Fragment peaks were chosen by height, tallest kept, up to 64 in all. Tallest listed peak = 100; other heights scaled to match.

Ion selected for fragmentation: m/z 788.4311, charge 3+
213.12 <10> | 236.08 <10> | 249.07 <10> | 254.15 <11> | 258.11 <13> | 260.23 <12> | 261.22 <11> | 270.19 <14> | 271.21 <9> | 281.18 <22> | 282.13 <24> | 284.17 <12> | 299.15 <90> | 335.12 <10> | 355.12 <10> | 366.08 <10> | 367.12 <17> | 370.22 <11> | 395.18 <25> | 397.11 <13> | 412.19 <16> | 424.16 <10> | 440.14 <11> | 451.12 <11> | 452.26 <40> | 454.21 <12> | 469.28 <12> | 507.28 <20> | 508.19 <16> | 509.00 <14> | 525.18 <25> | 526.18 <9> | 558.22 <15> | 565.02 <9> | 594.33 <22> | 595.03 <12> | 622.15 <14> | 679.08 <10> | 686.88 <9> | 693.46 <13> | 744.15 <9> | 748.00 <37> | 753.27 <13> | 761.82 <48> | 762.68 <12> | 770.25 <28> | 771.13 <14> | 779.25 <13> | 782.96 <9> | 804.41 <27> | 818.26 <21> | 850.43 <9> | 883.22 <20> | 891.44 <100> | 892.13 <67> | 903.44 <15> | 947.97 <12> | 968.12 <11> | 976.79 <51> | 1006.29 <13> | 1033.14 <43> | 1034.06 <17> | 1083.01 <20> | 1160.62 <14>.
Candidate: QAVIGLPGGC[Carbamidomethyl]HLGPRPIDQHIK
Certainty: 99%
Not ruled out: none in contention
PTMs: carbamidomethylation on C10
Formula: C104H171N33O28S
Calculated mass: 2362.2692 Da
From protein: UDP-N-acetylglucosamine 1-carboxyvinyltransferase 2 (murAB, P19670)
Protein positions: 107-128
Taxon: Bacillus subtilis
Measured neutral mass: 2362.271 Da
Peaks accounted for: y16++ (891.44); b3 (299.15); y18++ (976.79); y19++ (1033.14); b5-NH3 (452.26); y4 (525.18); b4-NH3 (395.18); b3-NH3 (282.13); b3-H2O (281.18); y20++ (1083.01); y4-H2O (507.28); b4 (412.19); y10 (1160.62); y3 (397.11); y6 (753.27); y17++ (947.97); y2 (260.23); b5 (469.28); b5-H2O (451.12); y7 (850.43); y4 isotope (526.18)

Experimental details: Species of origin: Bacillus subtilis subsp. subtilis NCIB 3610 = ATCC 6051 = DSM 10. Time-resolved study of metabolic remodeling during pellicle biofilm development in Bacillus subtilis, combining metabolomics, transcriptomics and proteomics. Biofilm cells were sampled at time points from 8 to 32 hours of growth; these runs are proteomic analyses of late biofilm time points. Recorded for this sample: strain: NCIB 3610; material: pellicle biofilm cells; time: 32 h. The digest was prepared with trypsin. Frag. method: HCD. Fragment masses are of low resolution, good to about 0.5 m/z.